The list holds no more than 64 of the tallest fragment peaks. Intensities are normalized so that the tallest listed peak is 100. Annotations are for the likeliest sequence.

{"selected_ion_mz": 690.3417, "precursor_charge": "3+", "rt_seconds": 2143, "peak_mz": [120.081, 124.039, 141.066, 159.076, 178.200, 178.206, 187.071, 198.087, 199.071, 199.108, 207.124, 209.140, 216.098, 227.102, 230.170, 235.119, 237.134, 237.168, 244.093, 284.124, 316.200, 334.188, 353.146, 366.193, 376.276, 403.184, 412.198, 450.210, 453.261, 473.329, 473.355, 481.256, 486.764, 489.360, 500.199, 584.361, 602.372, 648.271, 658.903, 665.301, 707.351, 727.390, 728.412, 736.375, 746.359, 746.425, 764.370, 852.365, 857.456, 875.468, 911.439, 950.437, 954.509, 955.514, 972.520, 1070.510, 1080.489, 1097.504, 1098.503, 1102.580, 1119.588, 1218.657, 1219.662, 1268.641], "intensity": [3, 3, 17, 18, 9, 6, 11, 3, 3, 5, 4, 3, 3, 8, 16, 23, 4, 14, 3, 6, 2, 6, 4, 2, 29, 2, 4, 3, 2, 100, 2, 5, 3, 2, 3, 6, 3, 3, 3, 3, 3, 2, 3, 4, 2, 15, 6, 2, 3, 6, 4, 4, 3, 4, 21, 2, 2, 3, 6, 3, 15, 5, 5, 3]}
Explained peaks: 120.081 -> imm. F, 159.076 -> a2, 187.071 -> b2, 199.108 -> int PE-28, 207.124 -> int PH-28, 209.140 -> int HV-28, 216.098 -> a3, 227.102 -> int PE, 230.170 -> tag ion, 235.119 -> int PH, 237.134 -> int HV, 237.168 -> y2^2, 244.093 -> b3, 284.124 -> int PEG, 334.188 -> int PHV, 376.276 -> y1, 450.210 -> int TNPH, 473.329 -> y2, 481.256 -> int PHVF, 486.764 -> y7^2, 500.199 -> int PEGSE, 584.361 -> y3-18, 602.372 -> y3, 707.351 -> int PHVFPE, 728.412 -> y5-18, 746.425 -> y5, 857.456 -> y6-18, 875.468 -> y6, 950.437 -> b10, 954.509 -> y7-18, 972.520 -> y7, 1097.504 -> b11, 1119.588 -> y8, 1218.657 -> y9, 1219.662 -> y9 M+1
Sequences that fit:
1. GEGGTTNPHVFPEGSEPK[+229.1629], confident, 99%
PTMs: a TMT 6/10/11-plex tag on K18; Monoisotopic mass: 2068.0064 Da; Precursor error: -1.5 ppm; Share of listed intensity explained: 77%; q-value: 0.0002; Protein match: Ubiquitin thioesterase OTUB1 (Otub1, Q7TQI3); Residues: 239-256; Taxon: Mus musculus; Order taken from the database: G1-E2, G4-H9, G14-S15

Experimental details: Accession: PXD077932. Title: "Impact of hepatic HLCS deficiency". Source organism: Mus musculus. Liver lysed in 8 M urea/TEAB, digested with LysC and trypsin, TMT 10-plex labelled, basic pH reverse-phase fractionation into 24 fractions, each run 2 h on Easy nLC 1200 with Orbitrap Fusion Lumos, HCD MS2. The sample: run type: fraction series; material: liver; genotype: Hlcs floxed; time: 24 h fasted; tmt mix: eGFP-injected control and iCre-injected Hlcs liver knockout; fraction: 5. Cleaved with trypsin. Tandem mass spectra were obtained on Orbitrap Fusion Lumos by means of HCD fragmentation.